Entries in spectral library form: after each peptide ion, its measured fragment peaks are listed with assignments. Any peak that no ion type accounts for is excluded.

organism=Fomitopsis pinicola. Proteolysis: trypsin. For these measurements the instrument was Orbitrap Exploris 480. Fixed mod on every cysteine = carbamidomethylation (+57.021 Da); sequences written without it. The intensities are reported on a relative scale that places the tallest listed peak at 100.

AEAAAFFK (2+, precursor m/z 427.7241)
120.08 100 Imm-F
129.10 46 y1-18
147.11 34 y1
173.09 92 a2
201.09 54 b2
214.12 19 internal-AAA
294.18 45 y2
512.29 22 y4
654.36 40 y6
Certainty: 99%

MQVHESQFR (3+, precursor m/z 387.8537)
120.08 25 Imm-F
158.09 15 y1-17
175.12 56 y1
237.13 22 internal-VH
267.11 14 internal-HE
322.19 18 y2
402.19 92 y6^2
450.24 15 y3
506.75 17 y8-18^2
507.24 50 y8-17^2
537.28 60 y4
666.32 100 y5
803.38 41 y6
Certainty: 99%

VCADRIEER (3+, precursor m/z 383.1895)
158.09 23 y1-17
175.12 96 y1
304.16 29 y2
351.70 23 y5^2
444.73 42 y7^2
516.24 19 y8-17^2
524.74 100 y8^2
800.39 11 y6-17
Certainty: 99%